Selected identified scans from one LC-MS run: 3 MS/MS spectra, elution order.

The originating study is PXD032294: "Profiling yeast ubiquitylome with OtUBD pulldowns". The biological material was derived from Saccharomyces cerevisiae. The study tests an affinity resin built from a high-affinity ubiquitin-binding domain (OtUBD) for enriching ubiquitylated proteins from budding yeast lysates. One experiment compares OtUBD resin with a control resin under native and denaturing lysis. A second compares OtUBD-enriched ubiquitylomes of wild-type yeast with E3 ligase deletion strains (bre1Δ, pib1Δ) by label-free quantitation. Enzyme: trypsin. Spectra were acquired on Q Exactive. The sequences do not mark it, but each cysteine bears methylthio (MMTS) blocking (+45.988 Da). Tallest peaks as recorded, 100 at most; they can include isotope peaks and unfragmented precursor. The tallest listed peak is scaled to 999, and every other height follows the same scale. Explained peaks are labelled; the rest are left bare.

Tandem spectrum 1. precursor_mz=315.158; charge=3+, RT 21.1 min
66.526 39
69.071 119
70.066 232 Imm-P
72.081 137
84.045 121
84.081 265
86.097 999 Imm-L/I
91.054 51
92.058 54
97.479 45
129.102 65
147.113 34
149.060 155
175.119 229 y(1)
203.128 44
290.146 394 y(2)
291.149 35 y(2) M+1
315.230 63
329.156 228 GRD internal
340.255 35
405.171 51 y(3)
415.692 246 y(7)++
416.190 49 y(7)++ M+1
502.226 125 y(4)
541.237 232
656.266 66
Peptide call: IGRDPDDR (secure)
PTMs: none | Explained intensity: 63% | Cleavages seen: 5 of 7 | Measured neutral mass: 942.452 Da | Residues the ladder does not order: G2-D4

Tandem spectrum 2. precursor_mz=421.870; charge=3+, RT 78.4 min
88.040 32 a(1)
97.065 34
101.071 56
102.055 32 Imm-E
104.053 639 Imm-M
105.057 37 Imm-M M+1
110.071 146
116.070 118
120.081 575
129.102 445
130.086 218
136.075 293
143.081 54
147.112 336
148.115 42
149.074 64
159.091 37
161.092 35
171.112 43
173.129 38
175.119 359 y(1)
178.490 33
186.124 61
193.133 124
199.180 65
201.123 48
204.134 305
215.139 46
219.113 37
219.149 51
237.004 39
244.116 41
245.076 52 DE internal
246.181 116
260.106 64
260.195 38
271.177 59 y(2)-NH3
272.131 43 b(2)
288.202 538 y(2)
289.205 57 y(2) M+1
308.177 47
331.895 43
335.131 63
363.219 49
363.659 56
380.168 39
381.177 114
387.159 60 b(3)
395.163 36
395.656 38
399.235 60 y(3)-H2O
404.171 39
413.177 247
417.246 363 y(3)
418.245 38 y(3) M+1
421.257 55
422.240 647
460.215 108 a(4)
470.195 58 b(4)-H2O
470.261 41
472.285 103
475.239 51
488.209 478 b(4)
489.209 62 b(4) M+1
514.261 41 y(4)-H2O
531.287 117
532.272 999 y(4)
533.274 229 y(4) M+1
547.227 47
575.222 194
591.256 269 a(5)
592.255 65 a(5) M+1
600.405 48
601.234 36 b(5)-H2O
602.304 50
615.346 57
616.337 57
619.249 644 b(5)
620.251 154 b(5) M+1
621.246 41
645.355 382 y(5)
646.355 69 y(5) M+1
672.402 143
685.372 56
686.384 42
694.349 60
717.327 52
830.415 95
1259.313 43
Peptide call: DRDTMIDELR (secure)
PTMs: none | Explained intensity: 48% | Cleavages seen: 8 of 9 | Measured neutral mass: 1262.588 Da | Residues the ladder does not order: D1-R2

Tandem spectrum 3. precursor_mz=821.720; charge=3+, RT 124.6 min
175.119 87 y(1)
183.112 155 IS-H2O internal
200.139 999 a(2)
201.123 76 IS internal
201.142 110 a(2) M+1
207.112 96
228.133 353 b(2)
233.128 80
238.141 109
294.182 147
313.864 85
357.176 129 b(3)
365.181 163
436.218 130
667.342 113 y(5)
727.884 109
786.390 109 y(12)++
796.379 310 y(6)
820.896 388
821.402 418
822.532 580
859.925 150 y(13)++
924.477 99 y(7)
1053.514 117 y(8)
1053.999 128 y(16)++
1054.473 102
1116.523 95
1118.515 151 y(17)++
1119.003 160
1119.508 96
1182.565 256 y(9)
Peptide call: NLEDSWFFNKEEKEYISER (secure)
PTMs: none | Explained intensity: 55% | Cleavages seen: 10 of 18 | Measured neutral mass: 2462.138 Da | Residues the ladder does not order: N1-L2, D4-W6, F8-K10, Y15-E18